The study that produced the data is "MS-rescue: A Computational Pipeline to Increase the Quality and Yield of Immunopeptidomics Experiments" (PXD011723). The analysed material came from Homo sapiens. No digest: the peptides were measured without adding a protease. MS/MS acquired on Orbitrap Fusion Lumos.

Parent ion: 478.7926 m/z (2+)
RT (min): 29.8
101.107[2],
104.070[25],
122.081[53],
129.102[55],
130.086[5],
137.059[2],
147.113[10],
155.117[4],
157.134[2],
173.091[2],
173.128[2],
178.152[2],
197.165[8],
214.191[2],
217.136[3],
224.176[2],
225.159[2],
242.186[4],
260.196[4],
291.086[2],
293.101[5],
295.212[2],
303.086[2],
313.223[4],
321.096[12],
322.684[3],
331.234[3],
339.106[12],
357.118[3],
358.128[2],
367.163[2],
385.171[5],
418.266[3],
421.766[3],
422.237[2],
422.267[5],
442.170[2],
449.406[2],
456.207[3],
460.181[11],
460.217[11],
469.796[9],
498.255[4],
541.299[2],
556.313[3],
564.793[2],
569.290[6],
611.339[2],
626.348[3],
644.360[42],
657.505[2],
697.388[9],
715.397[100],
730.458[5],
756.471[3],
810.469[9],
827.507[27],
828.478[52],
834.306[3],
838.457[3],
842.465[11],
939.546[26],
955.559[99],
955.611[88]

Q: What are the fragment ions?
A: 101.107 -> a1; 129.102 -> y1-H2O; 130.086 -> y1-NH3; 147.113 -> y1; 214.191 -> a2; 224.176 -> b2-H2O; 225.159 -> b2-NH3; 242.186 -> b2; 260.196 -> y2; 295.212 -> b3-H2O; 313.223 -> b3; 322.684 -> y6++; 331.234 -> y3; 385.171 -> internal-APES; 418.266 -> y4; 498.255 -> internal-PESAI; 626.348 -> b6; 644.360 -> y6; 697.388 -> b7; 715.397 -> y7; 810.469 -> b8; 828.478 -> y8

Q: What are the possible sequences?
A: KIAPESAIK (confidence 99%)

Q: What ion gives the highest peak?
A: m/z 715.397 is identified as y7, representing the last 7 residues (APESAIK), charge 1+.

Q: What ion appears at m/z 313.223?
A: Ion b3 is the peak at m/z 313.223: the first 3 residues (KIA), charge 1+.

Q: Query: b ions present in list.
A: b2, b3, b6, b7 and b8.